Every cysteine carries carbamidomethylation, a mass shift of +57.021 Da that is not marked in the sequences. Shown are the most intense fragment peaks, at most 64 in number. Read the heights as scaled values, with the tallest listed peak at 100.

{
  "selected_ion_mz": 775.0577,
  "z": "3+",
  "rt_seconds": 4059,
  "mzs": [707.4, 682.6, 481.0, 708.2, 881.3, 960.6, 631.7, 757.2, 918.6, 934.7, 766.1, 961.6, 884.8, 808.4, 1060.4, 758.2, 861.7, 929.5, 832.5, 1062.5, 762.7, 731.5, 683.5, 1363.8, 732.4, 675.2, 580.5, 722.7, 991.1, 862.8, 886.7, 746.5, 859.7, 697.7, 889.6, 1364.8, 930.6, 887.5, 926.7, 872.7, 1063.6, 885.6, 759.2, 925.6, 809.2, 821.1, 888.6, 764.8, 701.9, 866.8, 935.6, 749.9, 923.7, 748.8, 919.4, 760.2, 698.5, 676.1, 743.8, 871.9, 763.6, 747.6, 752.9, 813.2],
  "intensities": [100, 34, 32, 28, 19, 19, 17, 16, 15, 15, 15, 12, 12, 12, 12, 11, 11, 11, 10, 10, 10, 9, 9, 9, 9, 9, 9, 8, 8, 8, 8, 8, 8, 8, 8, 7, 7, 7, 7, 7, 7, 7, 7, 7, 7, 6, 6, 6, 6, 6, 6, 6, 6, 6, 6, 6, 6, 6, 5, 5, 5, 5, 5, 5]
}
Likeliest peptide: GFPGLEGHPGLPGFPGPEGPPGPR [0.90]
Molecular formula: C108H155N29O29 | Matched intensity: 39% | Bond coverage: 5 of 23 | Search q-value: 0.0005 | Neutral mass: 2322.151 Da | Order not shown by the fragments: G1-F2, P3-L5, E6-L11, P12-F14, P15-E18, G19-R24
Labelled peaks: 707.4 is y22+++, 682.6 is b14++, 481.0 is y10++, 960.6 is y10, 631.7 is y13++, 961.6 is y10 isotope, 1060.4 is y22++, 1062.5 is b11, 1363.8 is b14, 580.5 is y6 or b12++, 1364.8 is b14 isotope, 926.7 is y19++, 872.7 is b18++, 1063.6 is b11 isotope

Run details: Species sampled: Rattus norvegicus. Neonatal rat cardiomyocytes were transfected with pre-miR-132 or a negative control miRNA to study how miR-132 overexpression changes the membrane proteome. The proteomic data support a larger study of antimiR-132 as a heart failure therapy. The sample: material: neonatal rat cardiomyocytes, membrane protein fraction. Digest: trypsin. Instrument = Orbitrap Fusion Lumos. Expect fragment mass errors of up to 0.5 m/z.